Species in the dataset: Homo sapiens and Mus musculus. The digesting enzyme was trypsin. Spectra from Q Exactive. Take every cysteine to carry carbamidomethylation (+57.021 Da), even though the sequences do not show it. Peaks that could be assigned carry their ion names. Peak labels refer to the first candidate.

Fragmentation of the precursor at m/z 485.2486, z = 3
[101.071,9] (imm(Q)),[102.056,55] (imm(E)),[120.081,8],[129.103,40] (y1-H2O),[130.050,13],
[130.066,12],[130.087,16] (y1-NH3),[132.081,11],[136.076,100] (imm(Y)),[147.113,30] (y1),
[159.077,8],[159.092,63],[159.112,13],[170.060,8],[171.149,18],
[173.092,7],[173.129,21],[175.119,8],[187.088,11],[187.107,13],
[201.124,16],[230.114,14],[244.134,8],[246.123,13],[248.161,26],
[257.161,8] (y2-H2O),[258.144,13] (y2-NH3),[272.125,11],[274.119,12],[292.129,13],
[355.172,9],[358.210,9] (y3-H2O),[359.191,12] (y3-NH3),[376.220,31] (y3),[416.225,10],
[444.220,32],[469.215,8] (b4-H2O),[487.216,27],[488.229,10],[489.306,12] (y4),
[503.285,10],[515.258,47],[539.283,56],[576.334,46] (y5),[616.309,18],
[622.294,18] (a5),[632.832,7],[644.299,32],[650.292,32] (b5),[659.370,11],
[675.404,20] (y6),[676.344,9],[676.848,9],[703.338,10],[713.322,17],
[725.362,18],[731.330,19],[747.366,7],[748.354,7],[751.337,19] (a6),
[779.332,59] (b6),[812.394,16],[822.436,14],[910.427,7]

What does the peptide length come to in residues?
Residue count: 12.

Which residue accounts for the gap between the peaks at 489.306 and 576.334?
The peaks are 87.028 apart, matching serine (S) with residue mass 87.032.

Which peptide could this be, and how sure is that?
NRESYEVSLTQK, high, 99%